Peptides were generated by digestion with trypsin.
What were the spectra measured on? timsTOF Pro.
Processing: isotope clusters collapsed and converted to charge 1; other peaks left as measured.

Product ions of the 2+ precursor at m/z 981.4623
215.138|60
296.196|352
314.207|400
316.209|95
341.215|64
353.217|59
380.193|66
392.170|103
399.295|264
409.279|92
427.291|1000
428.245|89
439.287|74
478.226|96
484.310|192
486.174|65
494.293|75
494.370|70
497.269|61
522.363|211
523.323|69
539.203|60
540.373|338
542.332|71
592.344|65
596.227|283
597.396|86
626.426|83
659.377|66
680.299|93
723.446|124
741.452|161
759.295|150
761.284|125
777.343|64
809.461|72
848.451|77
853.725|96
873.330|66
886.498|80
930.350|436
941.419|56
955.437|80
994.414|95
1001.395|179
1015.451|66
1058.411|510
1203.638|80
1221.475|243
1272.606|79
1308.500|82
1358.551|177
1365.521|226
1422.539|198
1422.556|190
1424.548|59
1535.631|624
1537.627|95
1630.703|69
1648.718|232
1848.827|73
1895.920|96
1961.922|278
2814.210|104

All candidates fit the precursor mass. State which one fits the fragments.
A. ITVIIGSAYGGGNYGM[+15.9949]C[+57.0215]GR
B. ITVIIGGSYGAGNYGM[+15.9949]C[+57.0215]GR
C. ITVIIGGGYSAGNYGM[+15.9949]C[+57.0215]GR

ITVIIGGSYGAGNYGM[+15.9949]C[+57.0215]GR, listed as B.

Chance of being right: 99%
Interpreted peaks: [(392.170, "y3"), (539.203, "y4"), (596.227, "y5"), (759.295, "y6"), (873.330, "y7"), (930.350, "y8"), (1001.395, "y9"), (1058.411, "y10"), (1221.475, "y11"), (1308.500, "y12"), (1365.521, "y13"), (1422.556, "y14"), (1535.631, "y15"), (1648.718, "y16"), (1848.827, "y18"), (215.138, "b2"), (314.207, "b3"), (427.291, "b4"), (540.373, "b5"), (597.396, "b6"), (741.452, "b8"), (1203.638, "b13"), (994.414, "y10-CH4SO"), (1358.551, "y14-CH4SO"), (1630.703, "y16-H2O"), (296.196, "b3-H2O"), (409.279, "b4-H2O"), (522.363, "b5-H2O"), (723.446, "b8-H2O"), (886.498, "b9-H2O"), (399.295, "a4"), (1961.922, "parent"), (341.215, "internal IIGG")]